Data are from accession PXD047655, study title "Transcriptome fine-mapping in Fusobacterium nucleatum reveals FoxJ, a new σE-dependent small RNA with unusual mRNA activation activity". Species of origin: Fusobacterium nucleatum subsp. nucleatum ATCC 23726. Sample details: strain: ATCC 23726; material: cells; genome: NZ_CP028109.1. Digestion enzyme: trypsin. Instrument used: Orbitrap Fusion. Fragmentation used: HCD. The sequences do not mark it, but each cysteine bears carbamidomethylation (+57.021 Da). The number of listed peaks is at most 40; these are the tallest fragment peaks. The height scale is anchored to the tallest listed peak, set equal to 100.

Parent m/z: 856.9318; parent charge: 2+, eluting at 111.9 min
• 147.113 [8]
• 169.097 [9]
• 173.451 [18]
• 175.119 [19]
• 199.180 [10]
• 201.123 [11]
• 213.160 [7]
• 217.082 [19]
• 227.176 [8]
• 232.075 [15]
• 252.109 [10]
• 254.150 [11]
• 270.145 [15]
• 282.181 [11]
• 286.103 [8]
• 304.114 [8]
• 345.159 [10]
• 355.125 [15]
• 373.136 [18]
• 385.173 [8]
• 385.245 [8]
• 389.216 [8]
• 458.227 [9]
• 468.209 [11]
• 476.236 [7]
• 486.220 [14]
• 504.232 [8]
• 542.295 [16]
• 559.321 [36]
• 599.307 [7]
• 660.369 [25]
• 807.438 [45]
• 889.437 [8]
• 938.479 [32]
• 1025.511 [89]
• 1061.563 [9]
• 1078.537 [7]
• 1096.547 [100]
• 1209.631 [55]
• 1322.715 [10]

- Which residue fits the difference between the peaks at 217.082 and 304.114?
  Difference 87.032, in line with serine (S) (residue mass 87.032).

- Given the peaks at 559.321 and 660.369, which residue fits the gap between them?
  Gap 101.048: threonine (T), residue mass 101.048.

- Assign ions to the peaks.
  y1 +R (175.119); y5 (559.321); y6 +T (660.369); y7 +F (807.438); y8 +M (938.479); y9 +S (1025.511); y10 +A (1096.547); y11 +L (1209.631); y12 +L (1322.715); b2 +TN(+0.98) (217.082); b3 +S (304.114); b5 +SL (504.232); y5-17 (542.295); y10-18 (1078.537); b3-18 (286.103); b4-18 (373.136); b5-18 (486.220); b6-18 (599.307); a5 (476.236); int. LL-28 (199.180); int. SL (201.123); int. LL (227.176); int. SLLA (385.245)

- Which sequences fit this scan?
  TN(+0.98)SSLLASMFTPSSIR (prob. 98%)

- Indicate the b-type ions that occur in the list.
  b2, b3 and b5.